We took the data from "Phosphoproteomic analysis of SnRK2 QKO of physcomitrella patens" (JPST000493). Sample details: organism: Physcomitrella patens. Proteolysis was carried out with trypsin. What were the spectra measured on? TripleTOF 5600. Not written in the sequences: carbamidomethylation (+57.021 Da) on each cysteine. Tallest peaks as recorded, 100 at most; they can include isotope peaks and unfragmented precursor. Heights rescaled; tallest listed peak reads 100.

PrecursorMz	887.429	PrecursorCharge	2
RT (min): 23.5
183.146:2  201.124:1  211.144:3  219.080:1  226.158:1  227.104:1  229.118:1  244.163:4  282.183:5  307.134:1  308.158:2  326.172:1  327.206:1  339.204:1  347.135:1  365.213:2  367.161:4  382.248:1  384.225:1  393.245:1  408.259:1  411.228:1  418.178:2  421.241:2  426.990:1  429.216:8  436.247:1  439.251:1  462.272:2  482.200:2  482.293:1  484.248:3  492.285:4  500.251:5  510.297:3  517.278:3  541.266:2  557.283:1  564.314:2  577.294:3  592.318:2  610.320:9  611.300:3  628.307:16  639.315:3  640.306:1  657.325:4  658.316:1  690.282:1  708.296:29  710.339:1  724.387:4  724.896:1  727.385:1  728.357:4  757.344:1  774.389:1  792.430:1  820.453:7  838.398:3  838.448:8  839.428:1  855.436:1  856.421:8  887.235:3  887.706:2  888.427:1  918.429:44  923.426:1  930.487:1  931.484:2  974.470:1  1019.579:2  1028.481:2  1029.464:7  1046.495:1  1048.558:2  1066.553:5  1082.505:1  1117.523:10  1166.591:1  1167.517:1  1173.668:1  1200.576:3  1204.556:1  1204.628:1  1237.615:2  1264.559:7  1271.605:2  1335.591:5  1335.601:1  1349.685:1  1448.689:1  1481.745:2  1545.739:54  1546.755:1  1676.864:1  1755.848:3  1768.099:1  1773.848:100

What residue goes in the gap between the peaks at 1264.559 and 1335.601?
The residue matching the gap of 71.042 is alanine (A), residue mass 71.037.

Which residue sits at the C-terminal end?
Lysine (K)

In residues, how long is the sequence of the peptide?
16 residues.

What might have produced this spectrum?
EVPLAM(+15.99)AQPIPEGT(+79.97)PK
Confidence: very high
Could also be: -

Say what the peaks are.
201.12 -> a2, 211.14 -> internal PL, 219.08 -> internal AM(+15.99), 229.12 -> b2, 244.16 -> y2, 282.18 -> internal PLA, 308.16 -> b3-H2O, 326.17 -> b3, 327.21 -> y3-H3PO4, 339.20 -> internal QPI, 347.14 -> internal M(+15.99)AQ, 384.23 -> y4-H3PO4, 418.18 -> internal AM(+15.99)AQ, 421.24 -> b4-H2O, 429.22 -> internal PLAM(+15.99), 439.25 -> b4, 482.20 -> y4, 482.29 -> a5, 492.29 -> b5-H2O, 500.25 -> internal PLAM(+15.99)A, 510.30 -> b5, 610.32 -> y6-H3PO4, 628.31 -> internal PLAM(+15.99)AQ, 639.32 -> b6-H2O, 657.33 -> b6, 690.28 -> y6-H2O, 708.30 -> y6, 710.34 -> b7-H2O, 724.39 -> y14-H3PO4++, 728.36 -> b7, 820.45 -> y8-H3PO4, 838.40 -> b8-H2O, 838.45 -> p-H3PO4++, 856.42 -> b8, 918.43 -> y8, 1028.48 -> y9-H2O, 1029.46 -> y9-NH3, 1046.50 -> y9, 1048.56 -> b10-H2O, 1066.55 -> b10, 1117.52 -> y10, 1166.59 -> y11-H3PO4, 1237.62 -> y12-H3PO4, 1264.56 -> y11, 1271.61 -> y12-CH4SO, 1335.60 -> y12, 1349.69 -> b13, 1448.69 -> y13, 1481.75 -> y14-CH4SO, 1545.74 -> y14, 1546.76 -> y14 13C, 1773.85 -> p

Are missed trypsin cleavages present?
Zero.

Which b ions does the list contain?
b2, b3, b4, b5, b6, b7, b8, b10 and b13.

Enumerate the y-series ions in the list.
y2, y4, y6, y8, y9, y10, y11, y12, y13 and y14.

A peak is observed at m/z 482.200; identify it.
The peak at m/z 482.200 comes from y4, that is, the last 4 residues (GTPK), charge 1+.